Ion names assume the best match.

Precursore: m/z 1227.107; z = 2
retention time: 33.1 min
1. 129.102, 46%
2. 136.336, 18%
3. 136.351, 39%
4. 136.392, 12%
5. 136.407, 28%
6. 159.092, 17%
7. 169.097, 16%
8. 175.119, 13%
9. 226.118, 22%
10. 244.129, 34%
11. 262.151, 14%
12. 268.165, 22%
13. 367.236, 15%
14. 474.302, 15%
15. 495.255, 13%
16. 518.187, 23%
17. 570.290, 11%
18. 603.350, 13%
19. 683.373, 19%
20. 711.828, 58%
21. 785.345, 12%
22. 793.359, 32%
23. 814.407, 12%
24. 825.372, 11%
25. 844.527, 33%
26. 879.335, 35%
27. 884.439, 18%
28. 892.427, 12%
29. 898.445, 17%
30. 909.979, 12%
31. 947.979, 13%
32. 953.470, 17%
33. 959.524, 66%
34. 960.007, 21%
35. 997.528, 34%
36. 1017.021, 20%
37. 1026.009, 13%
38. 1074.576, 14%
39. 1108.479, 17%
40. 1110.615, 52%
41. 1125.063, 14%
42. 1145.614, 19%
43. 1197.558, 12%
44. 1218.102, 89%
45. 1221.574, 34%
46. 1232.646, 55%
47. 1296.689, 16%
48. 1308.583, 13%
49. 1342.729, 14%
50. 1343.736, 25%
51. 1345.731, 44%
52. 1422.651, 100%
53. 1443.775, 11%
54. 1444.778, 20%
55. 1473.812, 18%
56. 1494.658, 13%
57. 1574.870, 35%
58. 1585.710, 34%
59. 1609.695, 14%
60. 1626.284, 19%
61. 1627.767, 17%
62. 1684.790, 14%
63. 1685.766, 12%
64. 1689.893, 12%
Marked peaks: 175.12 y1 | 262.15 y2 | 474.30 y4 | 518.19 b5-H2O | 603.35 y5 | 844.53 y7 | 879.34 b8 | 909.98 y16^2 | 1017.02 y18^2 | 1074.58 y9 | 1108.48 b10 | 1125.06 y20^2 | 1145.61 y10 | 1218.10 prec-H2O^2 | 1221.57 b11 | 1232.65 y11 | 1308.58 b12 | 1345.73 y12 | 1473.81 y13 | 1494.66 b14 | 1574.87 y14 | 1609.70 b15 | 1689.89 y15
Peptide matches: {"FGSEDVEDTKLSADDLKELVSR": "99%"}
Calculated monoisotopic mass: 2452.1969 Da | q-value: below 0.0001 | Protein match: Pyruvate, phosphate dikinase (Amuc_1974, B2UNS1)

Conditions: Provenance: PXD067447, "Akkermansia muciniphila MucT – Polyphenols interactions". The sample was sourced from Akkermansia muciniphila ATCC BAA-835. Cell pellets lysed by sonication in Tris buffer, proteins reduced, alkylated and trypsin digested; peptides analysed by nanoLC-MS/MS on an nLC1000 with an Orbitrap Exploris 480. Sample conditions: strain: MucT (ATCC BAA-835); material: cells; medium: basal medium; treatment: vehicle control; time: 21 h. Proteins were cut into peptides with trypsin. Data were collected with HCD fragmentation on Orbitrap Exploris 480.